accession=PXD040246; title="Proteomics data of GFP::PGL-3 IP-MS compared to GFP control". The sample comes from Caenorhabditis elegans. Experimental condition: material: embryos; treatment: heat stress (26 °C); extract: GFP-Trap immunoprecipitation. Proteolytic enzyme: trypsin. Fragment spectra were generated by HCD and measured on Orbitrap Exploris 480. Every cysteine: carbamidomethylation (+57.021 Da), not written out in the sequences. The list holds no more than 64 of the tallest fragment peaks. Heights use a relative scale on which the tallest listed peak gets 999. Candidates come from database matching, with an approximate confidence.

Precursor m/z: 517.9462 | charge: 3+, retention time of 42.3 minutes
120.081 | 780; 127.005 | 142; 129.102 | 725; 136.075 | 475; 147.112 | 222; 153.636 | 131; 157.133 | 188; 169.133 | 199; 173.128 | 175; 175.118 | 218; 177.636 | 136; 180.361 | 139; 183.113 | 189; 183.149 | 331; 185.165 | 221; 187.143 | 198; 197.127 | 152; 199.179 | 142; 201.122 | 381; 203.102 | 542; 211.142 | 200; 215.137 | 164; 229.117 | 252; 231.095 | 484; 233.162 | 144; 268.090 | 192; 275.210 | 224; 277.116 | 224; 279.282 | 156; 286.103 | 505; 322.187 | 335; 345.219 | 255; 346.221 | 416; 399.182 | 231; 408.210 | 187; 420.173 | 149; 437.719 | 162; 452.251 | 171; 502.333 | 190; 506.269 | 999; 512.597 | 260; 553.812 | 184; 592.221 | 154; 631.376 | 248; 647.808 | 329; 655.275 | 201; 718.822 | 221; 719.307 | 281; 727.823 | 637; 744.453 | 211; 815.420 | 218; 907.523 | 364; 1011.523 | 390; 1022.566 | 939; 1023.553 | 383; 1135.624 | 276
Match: IDSTIDYLENLKK
How sure: confident
Modifications: none; Calculated mass: 1550.8192 Da; Explained intensity: 29%; Bonds covered: 9 of 12; Taxon: Caenorhabditis elegans; Measured neutral mass: 1550.817 Da
Peak assignments: 147.11: y1; 275.21: y2; 502.33: y4; 631.38: y5; 744.45: y6; 907.52: y7; 1022.57: y8; 1135.62: y9; 229.12: b2; 129.10: y1-H2O; 399.18: b4-H2O; 201.12: a2; 136.08: Imm-Y